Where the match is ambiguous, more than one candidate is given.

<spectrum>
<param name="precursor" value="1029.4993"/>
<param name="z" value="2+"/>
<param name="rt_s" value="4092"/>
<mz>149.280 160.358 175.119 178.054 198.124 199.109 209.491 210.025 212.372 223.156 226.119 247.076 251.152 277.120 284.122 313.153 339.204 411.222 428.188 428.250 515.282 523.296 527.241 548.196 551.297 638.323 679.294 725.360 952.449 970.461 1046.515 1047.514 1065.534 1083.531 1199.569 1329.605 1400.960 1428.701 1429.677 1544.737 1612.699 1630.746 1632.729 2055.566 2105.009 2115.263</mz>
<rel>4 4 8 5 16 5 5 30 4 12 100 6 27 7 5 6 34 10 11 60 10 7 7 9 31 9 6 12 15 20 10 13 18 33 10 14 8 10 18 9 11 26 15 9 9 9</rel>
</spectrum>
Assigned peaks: 428.250 [y4]; 515.282 [y5]; 251.152 [b2]; 551.297 [b5]; 638.323 [b6]; 725.360 [b7]; 970.461 [b10]; 1083.531 [b11]; 1329.605 [b13]; 1428.701 [b14]; 1630.746 [b16]; 411.222 [y4-NH3]; 952.449 [b10-H2O]; 1065.534 [b11-H2O]; 223.156 [a2]; 523.296 [a5]; 198.124 [internal PQ-CO]; 226.119 [internal PQ]; 247.076 [internal DM]; 313.153 [internal SPQ]; 339.204 [internal PQL]
Best match: HLSNVSSTGSIDMVDSPQLA, probability 99%
Molecular formula: C85H140N24O33S
Theoretical neutral mass: 2056.9735 Da
Precursor mass error: +5.1 ppm
Explained intensity: 67%
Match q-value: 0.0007
From protein: Microtubule-associated protein tau (MAPT, P10636)
Residues: 724-743
Order not fixed by the main ion series: H1-L2, S3-V5, T8-S10, D12-M13, P17-A20

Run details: Sample source (organism): Homo sapiens. The protease used was trypsin. Run on Q Exactive, fragmented with HCD.